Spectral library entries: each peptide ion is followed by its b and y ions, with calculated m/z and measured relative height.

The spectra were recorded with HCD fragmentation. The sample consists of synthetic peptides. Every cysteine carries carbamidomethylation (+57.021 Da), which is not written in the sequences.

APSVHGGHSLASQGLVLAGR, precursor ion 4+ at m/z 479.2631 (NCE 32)
169.097 3 b2
175.119 14 y1
208.634 6 y4++
232.140 13 y2
256.129 1 b3
258.169 3 y5++
303.178 52 y3
355.198 1 b4
367.853 1 b12+++
372.183 3 b8++
415.699 9 b9++
416.262 100 y4
472.241 15 b10++
492.257 3 b5
507.759 18 b11++
515.330 68 y5
549.278 3 b6
551.275 13 b12++
606.299 12 b7
615.305 9 b13++
628.414 3 y6
643.815 75 b14++
685.436 6 y7
700.357 12 b15++
743.358 4 b8
780.424 1 y16++
830.390 3 b9
943.474 5 b10
1014.512 6 b11
1101.544 1 b12

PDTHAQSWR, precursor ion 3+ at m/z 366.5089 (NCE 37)
175.119 58 y1
213.087 13 b2
226.100 9 b4++
314.135 5 b3
361.198 15 y2
392.696 23 y6++
448.230 35 y3
451.194 6 b4
576.289 44 y4
647.326 100 y5
784.385 10 y6

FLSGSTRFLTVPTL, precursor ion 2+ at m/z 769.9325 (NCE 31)
132.102 3 y1
233.150 10 y2
261.160 8 b2
330.202 100 y3
348.192 2 b3
429.271 4 y4
505.277 1 b9++
555.801 2 b10++
704.385 5 b13++
749.394 2 b7
896.462 1 b8
1009.547 4 b9
1047.620 2 y9
1110.594 12 b10
1134.652 1 y10
1191.673 7 y11
1209.663 61 b11
1278.705 11 y12

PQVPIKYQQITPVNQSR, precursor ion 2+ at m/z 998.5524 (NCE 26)
325.187 25 b3
700.374 25 y6
836.462 100 y14++
885.997 50 y15++

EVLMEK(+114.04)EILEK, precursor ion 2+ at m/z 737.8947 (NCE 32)
147.113 30 y1
229.118 89 b2
276.155 31 y2
342.202 36 b3
389.239 42 y3
473.243 5 b4
501.777 7 y7++
502.324 23 y4
567.297 33 y8++
602.285 3 b5
623.839 33 y9++
631.366 33 y5
673.373 4 y10++
873.504 52 y6
973.466 4 b7
1002.547 94 y7
1086.550 5 b8
1133.587 100 y8
1199.634 2 b9
1246.671 56 y9

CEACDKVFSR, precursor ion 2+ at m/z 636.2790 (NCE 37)
175.119 29 y1
262.151 18 y2
290.081 71 b2
318.695 2 y5++
361.118 41 b3
409.219 54 y3
456.224 17 y7++
491.742 23 y8++
508.288 44 y4
556.264 10 y9++
636.383 79 y5
751.410 50 y6
911.440 58 y7
982.477 100 y8
1111.520 13 y9

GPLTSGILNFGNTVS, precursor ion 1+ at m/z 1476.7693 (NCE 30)
155.081 22 b2
268.166 31 b3
369.213 55 b4
456.245 44 b5
513.267 44 b6
624.299 27 y6
626.351 100 b7
738.342 37 y7
739.435 85 b8
851.426 28 y8
853.478 48 b9
964.510 11 y9
1000.546 66 b10
1021.531 10 y10
1057.568 19 b11
1171.611 18 b12
1272.658 20 b13
1371.727 15 b14